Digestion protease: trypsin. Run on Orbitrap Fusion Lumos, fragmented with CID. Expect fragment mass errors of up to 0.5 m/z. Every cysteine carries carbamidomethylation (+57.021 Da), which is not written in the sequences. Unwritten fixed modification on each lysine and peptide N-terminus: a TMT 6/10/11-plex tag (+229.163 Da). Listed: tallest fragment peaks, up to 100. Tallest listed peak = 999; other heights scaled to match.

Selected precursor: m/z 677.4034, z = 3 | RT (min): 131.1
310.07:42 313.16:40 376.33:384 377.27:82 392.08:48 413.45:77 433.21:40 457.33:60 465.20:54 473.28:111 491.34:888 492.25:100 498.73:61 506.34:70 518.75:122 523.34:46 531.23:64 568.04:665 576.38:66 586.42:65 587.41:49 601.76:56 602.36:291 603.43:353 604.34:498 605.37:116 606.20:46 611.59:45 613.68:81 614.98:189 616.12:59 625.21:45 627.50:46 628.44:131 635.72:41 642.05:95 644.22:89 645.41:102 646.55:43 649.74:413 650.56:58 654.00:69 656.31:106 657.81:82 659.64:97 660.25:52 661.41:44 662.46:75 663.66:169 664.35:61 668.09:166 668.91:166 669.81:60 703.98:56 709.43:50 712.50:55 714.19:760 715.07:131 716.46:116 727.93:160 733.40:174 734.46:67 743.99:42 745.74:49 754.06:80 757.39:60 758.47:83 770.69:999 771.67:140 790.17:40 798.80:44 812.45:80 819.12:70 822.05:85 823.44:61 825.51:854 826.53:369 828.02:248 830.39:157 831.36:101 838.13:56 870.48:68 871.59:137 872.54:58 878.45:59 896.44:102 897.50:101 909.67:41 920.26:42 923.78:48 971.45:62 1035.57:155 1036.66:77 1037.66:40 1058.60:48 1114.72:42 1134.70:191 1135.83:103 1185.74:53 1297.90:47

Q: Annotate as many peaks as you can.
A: 376.33 y(1), 491.34 y(2), 604.34 y(3), 733.40 y(4), 896.44 y(5), 603.43 y(8)(2+), 457.33 b(2), 712.50 b(5), 825.51 b(6), 1035.57 b(8), 518.75 b(8)(2+), 1134.70 b(9), 568.04 b(9)(2+), 1297.90 b(10), 649.74 b(10)(2+), 714.19 b(11)(2+), 770.69 b(12)(2+), 828.02 b(13)(2+), 473.28 y(2)-H2O, 586.42 y(3)-H2O, 716.46 y(4)-NH3, 878.45 y(5)-H2O, 377.27 y(1) iso1, 492.25 y(2) iso1, 605.37 y(3) iso1, 734.46 y(4) iso1, 826.53 b(6) iso1, 1036.66 b(8) iso1, 1135.83 b(9) iso1

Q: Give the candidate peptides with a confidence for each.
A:
  NLPTGIPIVYELDK	near certain, 99%

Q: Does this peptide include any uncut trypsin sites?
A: No.

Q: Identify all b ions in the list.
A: b2, b5, b6, b8, b9, b10, b11, b12 and b13.

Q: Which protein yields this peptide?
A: Probable phosphoglycerate mutase 4 (PGAM4, Q8N0Y7), residues 209 to 222; the same sequence is also encoded elsewhere (other genes: 1).

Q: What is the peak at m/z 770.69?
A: m/z 770.69 represents b(12)(2+), namely the first 12 residues (NLPTGIPIVYEL), charge 2+.